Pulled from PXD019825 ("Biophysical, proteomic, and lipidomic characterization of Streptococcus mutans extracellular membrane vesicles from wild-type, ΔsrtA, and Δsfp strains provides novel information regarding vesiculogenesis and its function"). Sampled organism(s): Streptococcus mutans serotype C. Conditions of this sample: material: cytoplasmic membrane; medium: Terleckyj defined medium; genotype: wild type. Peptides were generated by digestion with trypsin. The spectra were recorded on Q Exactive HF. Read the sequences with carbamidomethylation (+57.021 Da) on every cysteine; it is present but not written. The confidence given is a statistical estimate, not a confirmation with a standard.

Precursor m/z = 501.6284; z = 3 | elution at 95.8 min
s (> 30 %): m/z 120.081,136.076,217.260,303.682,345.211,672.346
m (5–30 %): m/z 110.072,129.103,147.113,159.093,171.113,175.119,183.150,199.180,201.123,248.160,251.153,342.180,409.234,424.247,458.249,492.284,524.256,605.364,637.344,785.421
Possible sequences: {"RFPGVDILLFPTK": "firm, 99%"}
Bonds covered: 8 of 12
From protein: Exodeoxyribonuclease 7 large subunit (xseA, Q8DVB5)
Protein positions: 159-171
Species: Streptococcus mutans
Residues whose order the peaks leave open: R1-G4, V5-D6
Fragment ions:
120.081 → F immonium
129.103 → y1-H2O
147.113 → y1
248.160 → y2
345.211 → y3
458.249 → b4
492.284 → y4
605.364 → y5
672.346 → b6
785.421 → b7